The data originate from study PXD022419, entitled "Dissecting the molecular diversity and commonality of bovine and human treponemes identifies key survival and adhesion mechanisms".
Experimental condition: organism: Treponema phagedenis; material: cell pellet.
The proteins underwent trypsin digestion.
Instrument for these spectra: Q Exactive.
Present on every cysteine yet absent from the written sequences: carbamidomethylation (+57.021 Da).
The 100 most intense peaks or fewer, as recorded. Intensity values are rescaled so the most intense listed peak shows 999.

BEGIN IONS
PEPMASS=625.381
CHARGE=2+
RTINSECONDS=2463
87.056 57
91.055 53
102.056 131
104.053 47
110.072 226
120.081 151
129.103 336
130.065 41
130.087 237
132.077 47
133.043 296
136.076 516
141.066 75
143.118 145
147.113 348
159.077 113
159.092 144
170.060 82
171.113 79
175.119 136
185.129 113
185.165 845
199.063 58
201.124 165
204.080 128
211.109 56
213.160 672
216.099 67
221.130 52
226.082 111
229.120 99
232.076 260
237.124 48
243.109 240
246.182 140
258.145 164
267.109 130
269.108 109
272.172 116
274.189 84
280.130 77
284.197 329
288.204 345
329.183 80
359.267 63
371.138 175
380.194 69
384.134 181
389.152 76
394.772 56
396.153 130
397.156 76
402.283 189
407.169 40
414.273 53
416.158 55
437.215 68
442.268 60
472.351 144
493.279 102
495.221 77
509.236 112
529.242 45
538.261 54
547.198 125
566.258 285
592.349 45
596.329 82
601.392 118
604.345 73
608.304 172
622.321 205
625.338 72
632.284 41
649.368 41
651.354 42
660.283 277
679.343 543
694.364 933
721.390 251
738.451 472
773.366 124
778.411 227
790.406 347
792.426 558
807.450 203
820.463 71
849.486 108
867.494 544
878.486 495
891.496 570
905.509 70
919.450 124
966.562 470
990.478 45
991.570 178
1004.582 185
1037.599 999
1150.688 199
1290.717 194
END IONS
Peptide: VLAVEHEILVK - 0.99
Mods: none
Formula: C58H100N14O16
Explained intensity: 42%
Bond coverage: 10 of 10
Protein match: Phosphoribosylglycinamide formyltransferase (purN, A0A0B7GRV5)
Residues: 174-184
Observed mass: 1248.747 Da
Order taken from the database: none
Identified fragments: y1 = 147.113; y2 = 246.182; y3 = 359.267; y4 = 472.351; y5 = 601.392; y6 = 738.451; y7 = 867.494; y8 = 966.562; y9 = 1037.599; y10 = 1150.688; b2 = 213.160; b3 = 284.197; b6 = 649.368; b7 = 778.411; b8 = 891.496; b9 = 1004.582; y1-H2O = 129.103; y1-NH3 = 130.087; y7-H2O = 849.486; a2 = 185.165; HEI internal = 380.194; EHE internal = 396.153; AVEH internal = 437.215; HEIL internal = 493.279; VEHE internal = 495.221; EHEI internal = 509.236; E immonium = 102.056; H immonium = 110.072; EHE internal isotope = 397.156
Probably mixed in: TGVIALPHGDLR/2 at m/z 624.86, with b2 = 159.077; y1 = 175.119; b3 = 258.145; y2 = 288.204; b5 = 442.268; y6 = 694.364; y7 = 807.450; y8 = 878.486; y9 = 991.570